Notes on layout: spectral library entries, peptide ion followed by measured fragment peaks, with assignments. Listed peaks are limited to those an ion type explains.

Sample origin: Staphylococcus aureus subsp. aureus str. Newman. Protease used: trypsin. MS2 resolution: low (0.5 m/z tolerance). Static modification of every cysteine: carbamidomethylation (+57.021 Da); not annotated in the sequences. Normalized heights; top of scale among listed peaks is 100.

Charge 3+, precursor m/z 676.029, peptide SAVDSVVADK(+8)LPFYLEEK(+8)
peak 934.6 100 y16(2+)
peak 884.9 85 y15(2+)
peak 933.7 81 y7
peak 467.2 49 y7(2+)
peak 734.4 39 y12(2+)
peak 980.6 22 b10
peak 1093.8 21 b11
peak 844.7 20 b9
peak 658.3 15 b7
peak 547.3 12 b11(2+)
peak 818.7 12 y14-18(2+) or y6-18
peak 751.1 11 b14(2+)
peak 541.3 9 b6-18
peak 373.2 3 b4
Confidence: confident

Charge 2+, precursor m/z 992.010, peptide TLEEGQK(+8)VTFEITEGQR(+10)
peak 1090.6 100 y9
peak 1189.7 52 y10
peak 1091.6 36 y9 iso1
peak 1325.8 35 y11
peak 1190.7 30 y10 iso1
peak 893.6 25 b8
peak 885.2 21 y15(2+)
peak 820.6 20 y14(2+)
peak 713.4 20 y6
peak 983.2 15 parent-18(2+)
peak 600.4 14 y5
peak 811.4 13 y14-18(2+)
peak 1326.9 13 y11 iso1
peak 756.1 12 y13(2+)
peak 1511.0 9 y13
peak 370.4 7 y3
peak 1512.0 7 y13 iso1
peak 1270.8 7 b11
peak 658.4 7 b6
peak 499.3 6 y4
peak 727.5 6 y12(2+)
Confidence: confident

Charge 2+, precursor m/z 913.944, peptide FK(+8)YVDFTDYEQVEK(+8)
peak 1281.6 100 y10
peak 1543.8 100 y12
peak 1166.7 86 y9
peak 1019.6 43 y8
peak 1380.8 42 y11
peak 661.4 37 b5
peak 803.4 29 y6
peak 1024.6 23 b8
peak 808.5 20 b6
peak 1672.8 18 b13
peak 546.3 16 b4
peak 891.5 15 b7-18
peak 447.3 15 b3
peak 1282.7 11 y10 iso1
peak 1444.8 11 b11
peak 1167.6 11 y9 iso1
peak 511.4 10 y4
peak 284.2 10 y2 or b2
peak 1025.7 9 b8 iso1
peak 429.2 8 b3-18
peak 1544.9 7 y12 iso1
peak 1316.7 7 b10
peak 1187.6 7 b9
peak 501.4 7 y8-18(2+)
peak 1264.8 6 y10-17
Confidence: confident

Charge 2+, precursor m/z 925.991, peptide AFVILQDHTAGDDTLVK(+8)
peak 1064.6 100 y10
peak 767.6 88 y14(2+)
peak 1179.7 86 y11
peak 1268.8 59 b12
peak 1383.7 59 b13
peak 826.5 59 y8
peak 1420.8 58 y13
peak 1307.8 57 y12
peak 583.4 51 y5
peak 1290.7 50 y12-17
peak 1025.5 47 b9
peak 817.1 45 y15(2+)
peak 755.4 41 y7
peak 710.8 37 y13(2+)
peak 1696.9 37 b16
peak 468.4 35 y4
peak 318.2 35 b3
peak 431.3 29 b4
peak 1289.6 29 y12-18
peak 1096.8 28 b10
peak 787.4 27 b7
peak 743.2 26 b14(2+)
peak 654.6 24 b6-18 or y12(2+)
peak 1484.8 23 b14
peak 1533.9 23 y14
peak 1597.8 22 b15
peak 1046.6 22 y10-18
peak 1579.9 21 b15-18
peak 672.5 18 b6
peak 1153.6 17 b11
peak 1180.7 17 y11 iso1
peak 917.1 16 parent-18(2+)
peak 1308.6 13 y12 iso1
peak 516.5 13 a5
peak 1598.9 12 b15 iso1
peak 1485.9 12 b14 iso1
peak 1078.7 11 b10-18
Confidence: confident

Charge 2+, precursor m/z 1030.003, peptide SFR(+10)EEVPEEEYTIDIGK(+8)
peak 758.4 100 b6
peak 1734.9 72 b14
peak 1301.7 57 y11
peak 659.4 56 b5
peak 1619.8 36 b13
peak 1242.6 35 b10
peak 1735.8 31 b14 iso1
peak 1405.7 31 b11
peak 1847.9 30 b15
peak 1113.7 27 b9
peak 984.5 19 b8
peak 817.6 15 y7
peak 759.4 15 b6 iso1
peak 753.9 14 b12(2+)
peak 1848.9 14 b15 iso1
peak 440.3 13 y4
peak 946.5 11 y8
peak 1400.9 11 y12
peak 654.4 11 y6
peak 1075.7 10 y9
peak 325.2 10 y3
peak 1506.8 10 b12
peak 913.0 10 y15(2+)
peak 1302.7 9 y11 iso1
peak 1620.8 8 b13 iso1
peak 1905.0 8 b16
peak 1640.9 6 y14-18
peak 1716.8 6 b14-18
peak 818.5 6 y7 iso1
peak 1076.6 6 y9 iso1
peak 703.6 5 b11(2+)
peak 621.8 5 b10(2+)
peak 1114.7 5 b9 iso1
peak 1906.0 5 b16 iso1
peak 1243.8 5 b10 iso1
peak 631.5 4 a5
peak 985.6 4 b8 iso1
peak 1406.6 4 b11 iso1
peak 1283.8 4 y11-18
Confidence: confident